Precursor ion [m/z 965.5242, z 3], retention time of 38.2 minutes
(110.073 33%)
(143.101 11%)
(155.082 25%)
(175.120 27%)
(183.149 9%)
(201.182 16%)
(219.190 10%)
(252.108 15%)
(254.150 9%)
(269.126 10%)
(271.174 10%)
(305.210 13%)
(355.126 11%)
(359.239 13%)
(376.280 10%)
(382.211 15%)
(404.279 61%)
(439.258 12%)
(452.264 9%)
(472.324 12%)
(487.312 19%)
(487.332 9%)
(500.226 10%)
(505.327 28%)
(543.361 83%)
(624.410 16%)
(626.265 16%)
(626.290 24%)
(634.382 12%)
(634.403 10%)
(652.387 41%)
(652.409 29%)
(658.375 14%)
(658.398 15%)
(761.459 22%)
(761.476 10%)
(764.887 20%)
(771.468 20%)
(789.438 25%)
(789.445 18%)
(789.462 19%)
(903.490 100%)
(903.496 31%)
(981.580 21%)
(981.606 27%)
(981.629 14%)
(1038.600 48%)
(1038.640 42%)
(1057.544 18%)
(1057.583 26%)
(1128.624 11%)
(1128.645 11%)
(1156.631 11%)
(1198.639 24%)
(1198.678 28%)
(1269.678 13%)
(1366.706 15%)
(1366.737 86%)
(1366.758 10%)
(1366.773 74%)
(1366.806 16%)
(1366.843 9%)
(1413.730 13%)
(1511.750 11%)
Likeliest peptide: [+304.2054]-VTFHNPGVQEDPAC[+57.0215]GPLLDAIAIR
Confidence: 99%
Also possible: none found
Modified residues: an iTRAQ 8-plex tag on the N-terminus and carbamidomethylation on C14
Formula: C121[13C]7H204N35[15N]O38S
Monoisotopic mass: 2893.5063 Da
Error: +15.3 ppm
Bonds covered: 19 of 23
Precursor neutral mass: 2893.551 Da
Peak identities: y1 at 175.12, y3 at 359.24, y4 at 472.32, y5 at 543.36, y6 at 658.40, y7 at 771.47, y9 at 981.61, y10 at 1038.64, y11 at 1198.68, y12 at 1269.68, y13 at 1366.76, b1 at 404.28, b2 at 505.33, b3 at 652.39, b4 at 789.46, b5 at 903.50, b7 at 1057.58, b8 at 1156.63, b10 at 1413.73, b11(2+) at 764.89, y2-17 at 271.17, b2-18 at 487.31, b3-18 at 634.38, b11-17 at 1511.75, a1 at 376.28, a3 at 624.41, a4 at 761.46, a8 at 1128.65, internal-PG at 155.08, internal-HN at 252.11, internal-PGV at 254.15, internal-NPG at 269.13, internal-PGVQ at 382.21, internal-TFHN at 500.23, imm(H) at 110.07, cleaved tag at 305.21

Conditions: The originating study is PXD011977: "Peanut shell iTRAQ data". Sample source (organism): Arachis hypogaea. Sample details: run type: fraction series; material: shell; extract: high-pH reversed-phase peptide fraction; itraq channels: mixed treatment conditions. Proteolysis was carried out with trypsin. Instrument = TripleTOF 5600.